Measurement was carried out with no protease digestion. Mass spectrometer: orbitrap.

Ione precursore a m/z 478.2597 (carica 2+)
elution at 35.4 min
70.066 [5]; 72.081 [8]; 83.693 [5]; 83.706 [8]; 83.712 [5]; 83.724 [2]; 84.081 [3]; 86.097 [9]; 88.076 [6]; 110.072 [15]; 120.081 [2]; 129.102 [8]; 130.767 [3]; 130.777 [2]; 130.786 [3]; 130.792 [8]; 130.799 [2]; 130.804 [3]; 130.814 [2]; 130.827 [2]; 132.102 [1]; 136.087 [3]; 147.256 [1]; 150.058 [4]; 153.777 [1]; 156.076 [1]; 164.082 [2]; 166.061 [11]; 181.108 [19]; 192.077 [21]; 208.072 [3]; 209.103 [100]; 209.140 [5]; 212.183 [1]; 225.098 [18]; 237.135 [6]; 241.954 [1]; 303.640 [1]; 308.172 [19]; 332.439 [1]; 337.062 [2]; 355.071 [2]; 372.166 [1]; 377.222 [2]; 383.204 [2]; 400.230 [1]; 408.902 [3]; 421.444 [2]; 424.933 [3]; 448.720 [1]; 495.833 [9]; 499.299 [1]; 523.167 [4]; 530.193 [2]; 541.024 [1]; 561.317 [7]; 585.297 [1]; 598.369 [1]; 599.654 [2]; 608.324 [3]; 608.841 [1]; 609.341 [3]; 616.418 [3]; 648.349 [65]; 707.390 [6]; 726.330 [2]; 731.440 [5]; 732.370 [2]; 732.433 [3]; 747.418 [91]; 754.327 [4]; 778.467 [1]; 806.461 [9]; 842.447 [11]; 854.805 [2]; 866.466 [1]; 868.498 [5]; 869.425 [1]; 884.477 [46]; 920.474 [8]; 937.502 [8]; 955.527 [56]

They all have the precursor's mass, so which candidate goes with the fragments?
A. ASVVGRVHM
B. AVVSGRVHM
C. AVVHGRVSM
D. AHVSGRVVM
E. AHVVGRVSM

AHVSGRVVM (D). The number of matched b and y ions is 3 for A, 3 for B, 3 for C, 10 for D and 7 for E.

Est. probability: 0.99
Marked peaks: 72.081 immonium V | 110.072 immonium H | 150.058 y1 | 181.108 a2 | 209.103 b2 | 209.140 internal HV-CO | 237.135 internal HV | 308.172 b3 | 400.230 internal VSGR | 561.317 y5 | 608.324 b6 | 648.349 y6 | 707.390 b7 | 747.418 y7 | 778.467 a8 | 806.461 b8 | 866.466 y8-H2O | 884.477 y8
Apparently also in the isolation window: SHFASSHAL [z=2] - 132.102 y1 | 225.098 b2 | 372.166 b3 | 585.297 y6 | 732.370 y7 | 754.327 b7 | 869.425 y8